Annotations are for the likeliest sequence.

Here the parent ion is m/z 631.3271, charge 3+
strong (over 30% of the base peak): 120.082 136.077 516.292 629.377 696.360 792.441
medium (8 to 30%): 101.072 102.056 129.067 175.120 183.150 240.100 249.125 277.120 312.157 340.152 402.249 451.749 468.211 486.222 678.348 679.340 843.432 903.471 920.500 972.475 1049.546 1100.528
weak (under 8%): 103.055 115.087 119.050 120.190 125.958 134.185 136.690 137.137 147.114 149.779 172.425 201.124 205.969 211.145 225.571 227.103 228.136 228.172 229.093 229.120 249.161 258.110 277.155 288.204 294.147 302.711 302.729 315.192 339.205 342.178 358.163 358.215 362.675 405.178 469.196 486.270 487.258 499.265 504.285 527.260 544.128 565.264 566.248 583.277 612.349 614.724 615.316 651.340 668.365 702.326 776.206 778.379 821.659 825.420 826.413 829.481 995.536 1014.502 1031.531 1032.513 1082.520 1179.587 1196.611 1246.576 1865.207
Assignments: imm F (120.082); y5+ (629.377); y4+ (516.292); y6+ (792.441); imm Y (136.077); b6+ (696.360); y7+ (920.500); imm E (102.056); b7+ (843.432); y8+ (1049.546); a1+ (101.072); int(FE) (277.120); y1+ (175.120); y7-NH3+ (903.471); b4+ (486.222); int(EQ-H2O) (240.100); y3+ (402.249); b9+ (1100.528); int(PL-CO) (183.150); b3-NH3+ (340.152); b6-H2O+ (678.348); b6-NH3+ (679.340); int(FE-CO) (249.125); b8+ (972.475); b4-H2O+ (468.211); int(PL) (211.145); y9+ (1196.611); int(EQ) (258.110); b4-NH3+ (469.196); y4-NH3+ (499.265); y8-NH3+ (1032.513); int(PLFEQ) (615.316); int(EPLF) (487.258); y2+ (288.204); int(N[Deamidated]L-CO) (201.124); b5+ (583.277); b7-H2O+ (825.420); int(PLF) (358.215); int(YI-CO) (249.161); b5-NH3+ (566.248); y5-NH3+ (612.349); a6+ (668.365); y8-H2O+ (1031.531); b9-H2O+ (1082.520); int(FEQ) (405.178); y9-NH3+ (1179.587); b5-H2O+ (565.264); int(EP) (227.103); b10-NH3+ (1246.576); int(N[Deamidated]L) (229.120); int(PLFEQY) (778.379); int(YI) (277.155); int(N[Deamidated]LE) (358.163); int(INN) (342.178); int(NN) (229.093); int(IN) (228.136); y5++ (315.192)
Peptide call: QN[Deamidated]LEPLFEQYINNLR [99%]
Modifications: deamidation on N2 | Elemental formula: C85H130N22O27 | Calculated monoisotopic mass: 1890.9476 Da | Precursor error: +6.3 ppm | Matched intensity: 89%

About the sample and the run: Species of origin: Homo sapiens. Sample details: material: saliva; clinical group: healthy; fraction: 1. Cleaved with trypsin. Fragmentation type: HCD.